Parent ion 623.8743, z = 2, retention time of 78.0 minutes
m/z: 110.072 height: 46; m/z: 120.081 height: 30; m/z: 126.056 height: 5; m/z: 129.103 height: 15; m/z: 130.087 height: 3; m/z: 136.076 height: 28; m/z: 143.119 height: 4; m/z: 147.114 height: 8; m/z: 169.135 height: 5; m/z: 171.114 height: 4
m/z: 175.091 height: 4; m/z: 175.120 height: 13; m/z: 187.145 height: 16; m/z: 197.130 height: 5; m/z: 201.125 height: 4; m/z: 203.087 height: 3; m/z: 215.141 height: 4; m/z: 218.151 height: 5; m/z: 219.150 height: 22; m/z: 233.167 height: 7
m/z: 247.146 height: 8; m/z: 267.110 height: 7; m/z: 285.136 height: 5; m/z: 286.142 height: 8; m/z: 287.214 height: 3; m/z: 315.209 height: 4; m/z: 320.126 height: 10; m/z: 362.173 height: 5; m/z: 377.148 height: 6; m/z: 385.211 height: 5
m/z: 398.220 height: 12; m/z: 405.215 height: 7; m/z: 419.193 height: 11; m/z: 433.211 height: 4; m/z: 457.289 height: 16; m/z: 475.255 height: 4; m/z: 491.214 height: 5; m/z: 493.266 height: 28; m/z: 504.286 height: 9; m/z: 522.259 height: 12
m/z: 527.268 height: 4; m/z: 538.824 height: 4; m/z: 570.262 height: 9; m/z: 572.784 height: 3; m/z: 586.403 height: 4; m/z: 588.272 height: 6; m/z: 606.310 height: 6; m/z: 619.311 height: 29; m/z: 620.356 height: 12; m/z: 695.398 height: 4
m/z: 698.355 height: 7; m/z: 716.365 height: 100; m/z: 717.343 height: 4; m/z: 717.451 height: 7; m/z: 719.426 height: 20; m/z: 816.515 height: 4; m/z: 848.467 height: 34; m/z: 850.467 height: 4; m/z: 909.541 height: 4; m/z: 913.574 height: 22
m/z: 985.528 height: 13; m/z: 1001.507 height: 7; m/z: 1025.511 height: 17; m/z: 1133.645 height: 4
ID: IGYPVMIKAVR [0.90]
Theoretical neutral mass: 1245.7267 Da; Intensity explained: 15%; Cleavages seen: 7 of 10; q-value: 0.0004; Protein's organism: Homo sapiens; Order not fixed by the main ion series: I7-V10
Matched peaks:
y1+	175.120
y5+	586.403
y6+	717.451
y7+	816.515
y8+	913.574
y8++	457.289
y9++	538.824
y10+	1133.645
b2+	171.114
a2+	143.119
Y immonium	136.076
Further peaks fit a co-eluting peptide: VFDGIPPPYDK (2+), giving y1+ 147.114, b2+ 247.146, b3+ 362.173, b4+ 419.193, y4+ 522.259, y5+ 619.311, y6+ 716.365

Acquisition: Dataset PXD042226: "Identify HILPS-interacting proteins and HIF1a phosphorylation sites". Sampled organism(s): Homo sapiens. Experimental condition: material: RNA pull-down eluate; treatment: bait: biotinylated sense HILPS RNA. Digestion was done with trypsin. Fragment spectra were generated by HCD and measured on Q Exactive.